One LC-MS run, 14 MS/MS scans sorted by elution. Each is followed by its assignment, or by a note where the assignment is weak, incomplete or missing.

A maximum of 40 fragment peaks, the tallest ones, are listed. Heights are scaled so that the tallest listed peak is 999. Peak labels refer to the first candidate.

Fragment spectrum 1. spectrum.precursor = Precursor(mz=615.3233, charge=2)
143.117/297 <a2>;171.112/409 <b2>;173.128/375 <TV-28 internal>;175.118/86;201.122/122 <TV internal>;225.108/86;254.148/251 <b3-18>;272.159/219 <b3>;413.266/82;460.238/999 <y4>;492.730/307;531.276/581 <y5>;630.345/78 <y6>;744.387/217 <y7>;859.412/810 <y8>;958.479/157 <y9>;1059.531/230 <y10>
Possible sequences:
- VATVN(+0.98)NVAPSEK, 95%
Precursor error: +1.7 ppm
Explained intensity: 89%

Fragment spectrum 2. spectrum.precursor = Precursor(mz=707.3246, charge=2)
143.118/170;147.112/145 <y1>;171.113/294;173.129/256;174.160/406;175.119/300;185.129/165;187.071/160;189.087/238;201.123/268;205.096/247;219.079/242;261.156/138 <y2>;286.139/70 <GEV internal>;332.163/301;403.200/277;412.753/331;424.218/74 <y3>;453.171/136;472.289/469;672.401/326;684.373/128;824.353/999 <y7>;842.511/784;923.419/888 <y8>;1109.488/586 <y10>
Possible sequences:
- VGFGEVGNNDYNK picked at isotope +1, 99%
Explained intensity: 35%

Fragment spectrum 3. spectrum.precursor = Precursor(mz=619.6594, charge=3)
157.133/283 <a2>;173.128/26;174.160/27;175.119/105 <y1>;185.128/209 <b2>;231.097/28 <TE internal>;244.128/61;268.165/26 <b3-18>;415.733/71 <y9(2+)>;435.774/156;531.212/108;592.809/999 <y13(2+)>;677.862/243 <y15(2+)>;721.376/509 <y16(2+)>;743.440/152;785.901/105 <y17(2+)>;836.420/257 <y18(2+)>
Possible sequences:
- ALTESGIPAADVAGTGRGGR picked at isotope +1, 90%
Explained intensity: 84%

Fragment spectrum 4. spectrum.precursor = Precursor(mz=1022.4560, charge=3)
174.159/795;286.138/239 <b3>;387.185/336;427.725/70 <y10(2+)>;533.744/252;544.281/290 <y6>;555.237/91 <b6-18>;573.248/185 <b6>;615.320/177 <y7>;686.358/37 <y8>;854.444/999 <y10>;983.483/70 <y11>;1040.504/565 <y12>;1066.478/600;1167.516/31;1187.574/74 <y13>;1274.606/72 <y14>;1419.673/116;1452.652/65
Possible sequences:
- IGDDATPM(+15.99)AADTDDVVDASFGEPAAAGSGAPR picked at isotope +2, 55%
- IGDDATP(+15.99)MAADTDDVVDASFGEPAAAGSGAPR picked at isotope +2, 30%

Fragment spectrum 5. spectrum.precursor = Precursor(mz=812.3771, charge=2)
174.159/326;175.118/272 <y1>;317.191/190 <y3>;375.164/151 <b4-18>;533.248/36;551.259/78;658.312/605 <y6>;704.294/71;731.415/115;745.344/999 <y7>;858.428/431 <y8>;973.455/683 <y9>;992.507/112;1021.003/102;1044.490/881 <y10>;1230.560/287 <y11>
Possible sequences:
- FGSTWADISPEDAAR picked at isotope +1, 99%
Explained intensity: 84%

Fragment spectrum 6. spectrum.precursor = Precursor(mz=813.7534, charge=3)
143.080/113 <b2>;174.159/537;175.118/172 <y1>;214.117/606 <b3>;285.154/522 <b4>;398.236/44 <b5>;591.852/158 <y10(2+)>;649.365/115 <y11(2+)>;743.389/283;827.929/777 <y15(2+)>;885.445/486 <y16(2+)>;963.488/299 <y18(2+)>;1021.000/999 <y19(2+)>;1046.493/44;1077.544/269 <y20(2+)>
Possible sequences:
- AAAALDGVN(+0.98)GANDDQNVGINILRR picked at isotope +1, 90%
Explained intensity: 84%

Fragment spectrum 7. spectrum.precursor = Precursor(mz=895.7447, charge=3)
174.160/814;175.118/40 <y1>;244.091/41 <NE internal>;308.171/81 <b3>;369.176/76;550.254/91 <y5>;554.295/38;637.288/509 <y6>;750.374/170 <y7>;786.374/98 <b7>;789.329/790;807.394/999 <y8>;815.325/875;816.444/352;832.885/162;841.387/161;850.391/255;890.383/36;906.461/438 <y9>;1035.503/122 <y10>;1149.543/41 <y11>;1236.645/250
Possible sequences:
- AHVSLDYLDDGADYNEVGISSNSSR picked at isotope +1, 45%
- AHVSLDYLDDGADYNEVGLSSNSSR picked at isotope +1, 45%

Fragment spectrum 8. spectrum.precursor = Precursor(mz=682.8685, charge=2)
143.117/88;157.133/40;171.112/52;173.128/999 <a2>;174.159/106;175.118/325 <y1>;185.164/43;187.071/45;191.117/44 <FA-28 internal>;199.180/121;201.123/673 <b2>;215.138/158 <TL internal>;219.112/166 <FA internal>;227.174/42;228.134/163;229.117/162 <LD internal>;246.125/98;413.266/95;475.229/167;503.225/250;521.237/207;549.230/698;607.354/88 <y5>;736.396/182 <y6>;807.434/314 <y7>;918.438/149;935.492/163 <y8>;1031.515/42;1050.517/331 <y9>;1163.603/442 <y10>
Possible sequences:
- TVLDQAEFATLR picked at isotope +1, 99%
Explained intensity: 63%

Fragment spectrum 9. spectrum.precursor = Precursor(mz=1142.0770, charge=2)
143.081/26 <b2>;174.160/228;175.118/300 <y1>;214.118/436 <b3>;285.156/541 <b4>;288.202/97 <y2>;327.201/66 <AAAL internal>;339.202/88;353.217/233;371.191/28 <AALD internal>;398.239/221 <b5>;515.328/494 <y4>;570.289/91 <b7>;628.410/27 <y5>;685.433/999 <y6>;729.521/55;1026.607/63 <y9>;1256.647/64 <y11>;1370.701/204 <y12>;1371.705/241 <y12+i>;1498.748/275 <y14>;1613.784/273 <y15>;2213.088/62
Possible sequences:
- AAAALDGVN(+0.98)GANDDQNVGINILR picked at isotope +1, 90%
Explained intensity: 87%

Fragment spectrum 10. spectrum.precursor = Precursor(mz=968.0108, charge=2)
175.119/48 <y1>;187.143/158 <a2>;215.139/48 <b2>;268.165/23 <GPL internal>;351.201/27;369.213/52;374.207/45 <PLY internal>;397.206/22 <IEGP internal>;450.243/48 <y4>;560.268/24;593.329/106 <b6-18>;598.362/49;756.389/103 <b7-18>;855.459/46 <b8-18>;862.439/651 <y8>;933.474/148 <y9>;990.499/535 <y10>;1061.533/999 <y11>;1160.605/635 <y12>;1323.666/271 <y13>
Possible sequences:
- TIEGPLYVAGAPESVGFAR picked at isotope +1, 99%
Explained intensity: 96%

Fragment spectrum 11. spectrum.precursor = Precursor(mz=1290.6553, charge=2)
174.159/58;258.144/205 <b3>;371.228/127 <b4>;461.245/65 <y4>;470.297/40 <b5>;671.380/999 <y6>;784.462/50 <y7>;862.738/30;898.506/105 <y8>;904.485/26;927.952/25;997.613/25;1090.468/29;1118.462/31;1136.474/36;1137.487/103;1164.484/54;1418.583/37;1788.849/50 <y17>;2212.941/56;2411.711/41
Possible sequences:
- SGILVTGYTDSTGNDSINIPLSQAR picked at isotope +1, 90%
Explained intensity: 75%

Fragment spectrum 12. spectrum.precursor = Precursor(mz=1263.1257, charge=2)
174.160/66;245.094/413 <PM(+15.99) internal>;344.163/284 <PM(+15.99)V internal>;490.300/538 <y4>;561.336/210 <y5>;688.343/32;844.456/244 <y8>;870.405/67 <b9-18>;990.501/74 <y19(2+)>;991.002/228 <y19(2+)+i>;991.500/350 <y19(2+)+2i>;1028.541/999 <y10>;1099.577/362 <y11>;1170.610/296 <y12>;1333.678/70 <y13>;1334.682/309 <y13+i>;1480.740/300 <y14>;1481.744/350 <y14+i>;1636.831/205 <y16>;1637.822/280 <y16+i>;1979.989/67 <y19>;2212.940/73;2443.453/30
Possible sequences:
- GAVETSPM(+15.99)VGVFYAAPSPGEAPFVK picked at isotope +1, 65%
- GAVETSP(+15.99)MVGVFYAAPSPGEAPFVK picked at isotope +1, 25%

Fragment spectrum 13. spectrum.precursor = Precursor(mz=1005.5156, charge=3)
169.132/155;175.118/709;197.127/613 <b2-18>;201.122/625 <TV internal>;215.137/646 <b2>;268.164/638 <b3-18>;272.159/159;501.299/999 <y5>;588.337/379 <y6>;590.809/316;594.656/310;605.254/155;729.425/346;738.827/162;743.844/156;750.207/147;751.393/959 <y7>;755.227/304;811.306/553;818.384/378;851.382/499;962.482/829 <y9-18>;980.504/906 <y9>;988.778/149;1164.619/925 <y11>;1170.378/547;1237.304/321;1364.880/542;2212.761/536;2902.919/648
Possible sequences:
- ITASTVM(+15.99)DFNGPVANTTLLATQYSPVGTK picked at isotope +1, 45%
- ITASTVMDFNGP(+15.99)VANTTLLATQYSPVGTK picked at isotope +1, 10%
- other, 45%

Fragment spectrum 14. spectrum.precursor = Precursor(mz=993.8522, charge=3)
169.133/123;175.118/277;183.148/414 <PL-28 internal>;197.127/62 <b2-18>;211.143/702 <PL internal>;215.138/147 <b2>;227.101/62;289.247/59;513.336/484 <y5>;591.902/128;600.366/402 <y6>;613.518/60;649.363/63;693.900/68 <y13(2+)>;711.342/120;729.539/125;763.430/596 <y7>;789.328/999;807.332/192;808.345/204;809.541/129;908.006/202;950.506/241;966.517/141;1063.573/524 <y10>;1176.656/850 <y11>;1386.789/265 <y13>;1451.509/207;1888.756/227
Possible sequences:
- ITGSTIM(+15.99)DFNGPVAGNPLLATQYSPVGLK picked at isotope +2, 50%
- ITGSTIM(+15.99)DFN(+0.98)GPVAGNPLLATQYSPVGLK picked at isotope +1, 20%
- ITGSTIMDFNGP(+15.99)VAGNPLLATQYSPVGLK picked at isotope +2, 15%
- other, 15%

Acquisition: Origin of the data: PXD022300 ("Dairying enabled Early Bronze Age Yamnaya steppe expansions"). Ancient dental calculus from individuals of the western Eurasian steppe, from the Eneolithic to the Late Bronze Age, was analysed by shotgun palaeoproteomics. The aim was to detect dietary milk proteins and their animal source, and to test whether dairying began at the start of the Early Bronze Age. Each run is one individual's calculus extract. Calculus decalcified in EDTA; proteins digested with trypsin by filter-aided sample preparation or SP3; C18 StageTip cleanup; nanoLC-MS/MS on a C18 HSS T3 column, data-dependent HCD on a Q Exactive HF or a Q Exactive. The digest was prepared with trypsin. Measurements were performed with Q Exactive HF as the instrument.